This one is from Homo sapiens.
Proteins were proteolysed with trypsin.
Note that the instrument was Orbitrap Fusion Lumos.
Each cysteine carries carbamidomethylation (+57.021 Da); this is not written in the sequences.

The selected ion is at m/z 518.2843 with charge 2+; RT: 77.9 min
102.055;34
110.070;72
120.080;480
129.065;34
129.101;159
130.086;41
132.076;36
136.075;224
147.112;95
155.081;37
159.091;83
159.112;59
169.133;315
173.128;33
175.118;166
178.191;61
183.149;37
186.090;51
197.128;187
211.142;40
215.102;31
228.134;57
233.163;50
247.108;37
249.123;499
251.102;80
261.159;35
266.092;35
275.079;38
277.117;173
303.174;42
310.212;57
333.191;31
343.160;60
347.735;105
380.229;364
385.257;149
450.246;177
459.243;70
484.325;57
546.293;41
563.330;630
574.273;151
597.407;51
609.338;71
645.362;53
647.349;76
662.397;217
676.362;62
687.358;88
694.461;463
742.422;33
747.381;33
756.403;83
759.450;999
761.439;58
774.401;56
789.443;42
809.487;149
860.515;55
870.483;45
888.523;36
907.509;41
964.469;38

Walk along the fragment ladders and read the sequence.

Precursor neutral mass is 1034.554 Da (m/z 518.2843, charge state 2+).

y series | from C-terminus | start H2O + H+ (19.018):
y1 175.118: +156.100 = R
y2 303.174: +128.056 = Q
y3 450.246: +147.072 = F
y4 563.330: +113.084 = L/I
y5 662.397: +99.067 = V
y6 759.450: +97.053 = P
Subtracting the last y ion from MH+: 276.11 = a mass that would fit E + F

What the steps support is (276.11 Da)PVLFQR; they leave the rest open. Leu and Ile weigh the same, so both are written L.

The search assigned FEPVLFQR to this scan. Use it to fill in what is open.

FE weighs 276.111, for the gap of 276.11.
Whole peptide: calculated 1034.555 Da, measured 1034.554.

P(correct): 0.99
Fragment annotation: 759.450 is y6, 563.330 is y4, 249.123 is a2, 120.080 is imm(F), 380.229 is y6 2+, 169.133 is int(PV-CO), 662.397 is y5, 197.128 is int(PV), 450.246 is y3, 277.117 is b2, 175.118 is y1, 310.212 is int(PVL), 233.163 is int(LF-CO), 870.483 is y7-H2O, 303.174 is y2, 261.159 is int(LF), 102.055 is imm(E), 742.422 is y6-NH3